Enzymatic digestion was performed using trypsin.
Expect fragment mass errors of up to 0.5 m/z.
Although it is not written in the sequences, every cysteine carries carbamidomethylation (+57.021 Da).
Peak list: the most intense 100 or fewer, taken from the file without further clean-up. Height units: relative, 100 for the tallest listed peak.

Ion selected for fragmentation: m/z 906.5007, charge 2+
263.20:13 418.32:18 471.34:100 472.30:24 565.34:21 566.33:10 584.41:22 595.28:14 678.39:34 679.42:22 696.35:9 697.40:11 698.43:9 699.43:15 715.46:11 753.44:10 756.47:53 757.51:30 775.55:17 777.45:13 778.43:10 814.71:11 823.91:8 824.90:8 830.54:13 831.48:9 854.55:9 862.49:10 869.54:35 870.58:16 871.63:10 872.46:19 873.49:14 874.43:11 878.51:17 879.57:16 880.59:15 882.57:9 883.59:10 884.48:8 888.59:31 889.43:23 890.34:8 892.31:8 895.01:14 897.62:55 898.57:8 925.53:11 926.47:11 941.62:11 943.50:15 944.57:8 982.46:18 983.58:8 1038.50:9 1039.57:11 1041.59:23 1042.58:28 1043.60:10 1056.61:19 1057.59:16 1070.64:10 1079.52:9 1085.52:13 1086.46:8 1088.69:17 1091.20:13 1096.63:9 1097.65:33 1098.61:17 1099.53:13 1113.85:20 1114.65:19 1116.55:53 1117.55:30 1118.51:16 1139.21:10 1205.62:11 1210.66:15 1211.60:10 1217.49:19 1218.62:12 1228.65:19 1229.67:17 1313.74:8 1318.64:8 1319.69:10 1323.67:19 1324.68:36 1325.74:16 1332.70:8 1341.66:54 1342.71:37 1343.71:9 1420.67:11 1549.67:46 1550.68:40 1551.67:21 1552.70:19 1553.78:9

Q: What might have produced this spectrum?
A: IATAMNLDILGDIPLNK
Probability correct: 0.99

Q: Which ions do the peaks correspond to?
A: 471.34 is y4; 584.41 is y5; 699.43 is y6; 756.47 is y7; 869.54 is y8; 1097.65 is y10; 1324.68 is y12; 814.71 is y15^2; 715.46 is b7; 830.54 is b8; 943.50 is b9; 1056.61 is b10; 1228.65 is b12; 1341.66 is b13; 697.40 is b7-H2O; 925.53 is b9-H2O; 926.47 is b9-NH3; 1038.50 is b10-H2O; 1039.57 is b10-NH3; 1096.63 is b11-NH3; 1323.67 is b13-H2O; 1313.74 is a13; 1210.66 is y11 or b12-H2O; 897.62 is precursor-H2O^2; 472.30 is y4+i; 757.51 is y7+i; 831.48 is b8+i; 870.58 is y8+i; 944.57 is b9+i; 1057.59 is b10+i; 1098.61 is y10+i; 1229.67 is b12+i; 1325.74 is y12+i; 1342.71 is b13+i